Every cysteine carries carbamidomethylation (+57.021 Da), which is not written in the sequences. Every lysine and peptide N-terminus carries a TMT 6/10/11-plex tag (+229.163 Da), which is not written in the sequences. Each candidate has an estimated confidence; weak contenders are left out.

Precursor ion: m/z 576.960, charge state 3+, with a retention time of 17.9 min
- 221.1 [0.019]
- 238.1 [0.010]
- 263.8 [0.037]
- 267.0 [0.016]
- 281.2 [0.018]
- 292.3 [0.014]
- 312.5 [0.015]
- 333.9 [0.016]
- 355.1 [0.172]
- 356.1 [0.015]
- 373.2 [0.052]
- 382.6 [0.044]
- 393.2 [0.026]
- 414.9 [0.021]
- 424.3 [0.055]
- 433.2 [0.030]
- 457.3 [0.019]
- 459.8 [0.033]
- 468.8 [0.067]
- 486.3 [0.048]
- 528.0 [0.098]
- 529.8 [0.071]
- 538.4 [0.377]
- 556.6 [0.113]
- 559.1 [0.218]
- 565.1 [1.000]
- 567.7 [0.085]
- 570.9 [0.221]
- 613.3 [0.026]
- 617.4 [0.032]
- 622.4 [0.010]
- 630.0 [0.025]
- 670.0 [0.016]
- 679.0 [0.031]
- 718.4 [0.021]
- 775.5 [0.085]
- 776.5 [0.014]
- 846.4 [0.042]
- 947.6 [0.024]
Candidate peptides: {"RAS[+79.9663]GTTAGTMLPTR": "95%"}
Mods: phosphorylation on S3 | Elemental formula: C65[13C]4H123N21[15N]O25PS | Calculated monoisotopic mass: 1727.8593 Da | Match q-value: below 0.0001 | Organism: Homo sapiens | Observed mass: 1727.858 Da | Residues whose order the peaks leave open: R1-T5, P12-R14
Ion assignments:
263.8	b3-H3PO4(2+)
373.2	y3
393.2	b6-H3PO4(2+)
414.9	y8-H2O(2+)
468.8	b7-H2O(2+)
486.3	y4
556.6	b9(2+)
570.9	precursor-H2O(3+)
613.3	b10-H2O(2+)
617.4	y5
630.0	b11-H3PO4(2+)
718.4	y6
775.5	y7
776.5	y7 13C
846.4	y8
947.6	y9

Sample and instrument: The material is from Homo sapiens. The study asks which protein expression and phosphorylation changes follow microtubule depolymerization by vincristine in G1-phase primary acute lymphoblastic leukemia cells. Elutriated G1 cells were treated with vehicle or vincristine for 12 h, with or without palbociclib pretreatment to block death induction, in biological triplicate and measured by TMT-multiplexed phosphoproteomics and total proteomics. Peptides were generated by digestion with trypsin. Analysis was carried out on Orbitrap Fusion Lumos. MS2 resolution: low (0.5 m/z tolerance).